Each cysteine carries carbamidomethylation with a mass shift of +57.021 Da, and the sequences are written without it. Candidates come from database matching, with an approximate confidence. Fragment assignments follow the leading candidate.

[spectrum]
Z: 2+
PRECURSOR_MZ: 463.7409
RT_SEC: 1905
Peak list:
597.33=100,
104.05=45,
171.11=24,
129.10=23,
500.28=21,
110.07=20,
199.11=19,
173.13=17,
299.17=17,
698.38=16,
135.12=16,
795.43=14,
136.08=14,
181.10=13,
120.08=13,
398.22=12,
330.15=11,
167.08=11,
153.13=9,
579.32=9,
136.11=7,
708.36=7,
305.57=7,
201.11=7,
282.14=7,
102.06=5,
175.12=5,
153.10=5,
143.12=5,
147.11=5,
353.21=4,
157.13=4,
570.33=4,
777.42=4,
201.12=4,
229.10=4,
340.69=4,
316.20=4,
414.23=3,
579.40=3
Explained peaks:
104.05 imm M
135.12 y1-H2O
136.08 imm Y
136.11 y1-NH3
153.13 y1
171.11 int. PT-CO
181.10 int. PT-H2O
199.11 int. PT
201.11 a2
229.10 b2
282.14 int. PPS
299.17 y5²⁺
316.20 y2
330.15 b3
340.69 y6-H2O²⁺
398.22 y7²⁺
500.28 y4
579.32 y5-H2O
597.33 y5
698.38 y6
777.42 y7-H2O
795.43 y7
Best hit: MPTPPSYK(+6)
Reliability: 99%
Formula: C36[13C]6H65N9O12S | Calculated monoisotopic mass: 925.4675 Da | Precursor error: -0.2 ppm | Explained intensity: 72% | Bond coverage: 6 of 7 | Protein match: Transketolase (Tkt, P40142) | Position in protein: 303-310 | Residues the ladder does not order: P5-S6

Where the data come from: Species: Mus musculus. Experimental condition: treatment: pulsed SILAC heavy lysine diet. Enzyme: trypsin. Fragmentation technique: HCD.